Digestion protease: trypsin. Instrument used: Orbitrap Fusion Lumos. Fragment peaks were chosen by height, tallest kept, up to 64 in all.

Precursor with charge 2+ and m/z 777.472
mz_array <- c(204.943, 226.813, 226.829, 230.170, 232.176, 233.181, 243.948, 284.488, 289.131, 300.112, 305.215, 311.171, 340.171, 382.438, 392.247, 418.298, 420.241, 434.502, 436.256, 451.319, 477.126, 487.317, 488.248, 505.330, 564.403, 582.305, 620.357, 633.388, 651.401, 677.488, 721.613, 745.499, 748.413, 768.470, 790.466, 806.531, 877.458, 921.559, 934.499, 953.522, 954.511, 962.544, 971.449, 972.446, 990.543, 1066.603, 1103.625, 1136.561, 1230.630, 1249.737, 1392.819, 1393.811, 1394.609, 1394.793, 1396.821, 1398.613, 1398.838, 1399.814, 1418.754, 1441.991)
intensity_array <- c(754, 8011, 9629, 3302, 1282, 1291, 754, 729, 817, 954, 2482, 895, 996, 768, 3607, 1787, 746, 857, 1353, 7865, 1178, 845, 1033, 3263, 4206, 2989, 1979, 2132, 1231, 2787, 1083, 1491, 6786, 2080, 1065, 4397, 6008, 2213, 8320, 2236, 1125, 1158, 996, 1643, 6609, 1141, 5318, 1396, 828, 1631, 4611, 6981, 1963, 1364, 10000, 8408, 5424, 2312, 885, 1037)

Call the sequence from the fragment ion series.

Converting the precursor at m/z 777.472 (2+) to neutral mass gives 1552.929 Da.

Beginning at water plus a proton (19.018), read the y ions from the C-terminus:
y1 451.319: +432.301 = K(+304.21)
y2 564.403: +113.084 = L/I
y3 677.488: +113.085 = L/I
y4 806.531: +129.043 = E
y5 921.559: +115.028 = D
Interval from the last y ion to the full peptide (MH+): 632.38 = unidentified residues

b ions, from the N-terminus, starting at a proton (1.007):
b1 392.247: +391.240 = S with the terminal +304.21
b2 505.330: +113.083 = L/I
b3 633.388: +128.058 = Q
b4 748.413: +115.025 = D
b5 877.458: +129.045 = E
b6 990.543: +113.085 = L/I
b7 1103.625: +113.082 = L/I
From the final b ion to the full peptide (MH+, water subtracted): 432.30 = K(+304.21)

With a calculated mass of 1552.932 Da, (+304.21)-SLQDELLK(+304.21) is the matched peptide. The steps do not tell L from I, so the letters chosen there are not shown by the ladders.

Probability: 99%
Ion assignments: cleaved tag = 305.215; b_1 = 392.247; y_1 = 451.319; b_2-H2O = 487.317; b_2 = 505.330; y_2 = 564.403; b_3 = 633.388; y_3 = 677.488; b_4 = 748.413; precursor-H2O^2 = 768.470; y_4 = 806.531; b_5 = 877.458; y_5 = 921.559; a_6 = 962.544; b_6 = 990.543; b_7 = 1103.625
Another precursor seems to contribute: (+304.21)-LSDGIYLPTDR, charge 2, m/z 777.43; its peaks: y_4 = 488.248; b_3 = 620.357; b_5 = 790.466; y_8 = 934.499; b_6 = 953.522; b_7 = 1066.603; y_10 = 1136.561